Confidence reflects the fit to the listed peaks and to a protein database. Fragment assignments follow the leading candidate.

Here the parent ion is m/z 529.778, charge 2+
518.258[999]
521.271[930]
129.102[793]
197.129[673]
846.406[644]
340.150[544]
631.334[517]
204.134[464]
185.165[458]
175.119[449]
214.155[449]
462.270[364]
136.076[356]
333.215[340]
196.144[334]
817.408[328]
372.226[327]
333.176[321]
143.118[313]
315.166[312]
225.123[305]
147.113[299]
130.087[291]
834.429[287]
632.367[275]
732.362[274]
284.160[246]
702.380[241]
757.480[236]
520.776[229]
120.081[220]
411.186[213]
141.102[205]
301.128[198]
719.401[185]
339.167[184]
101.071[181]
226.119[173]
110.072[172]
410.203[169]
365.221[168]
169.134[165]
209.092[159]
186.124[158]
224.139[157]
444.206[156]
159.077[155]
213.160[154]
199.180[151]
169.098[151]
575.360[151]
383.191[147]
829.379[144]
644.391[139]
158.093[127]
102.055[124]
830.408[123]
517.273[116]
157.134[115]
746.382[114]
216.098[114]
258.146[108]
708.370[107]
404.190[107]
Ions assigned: y1 +K = 147.11; y2 +E(cam) = 333.18; y4 +GQ = 518.26; y6 +AL = 702.38; y7 +D = 817.41; y1-H2O = 129.10; y1-NH3 = 130.09; y2-H2O = 315.17; y3-NH3 = 444.21; b2-H2O = 224.14; b2-NH3 = 225.12; b3-H2O = 339.17; b3-NH3 = 340.15; b4-H2O = 410.20; b4-NH3 = 411.19; b7-H2O = 708.37; a1 = 101.07; a2 = 214.16; parent-H2O 2+ = 520.78; parent-NH3 2+ = 521.27
Possible sequences:
#1 QLDALGQE(cam)K: 0.75

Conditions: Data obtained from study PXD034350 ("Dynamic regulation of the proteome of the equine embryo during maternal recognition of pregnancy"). Organism: Equus caballus. Experimental condition: material: embryo (conceptus). Protein cleavage by trypsin. Spectra were acquired by HCD fragmentation; the instrument was Q Exactive HF.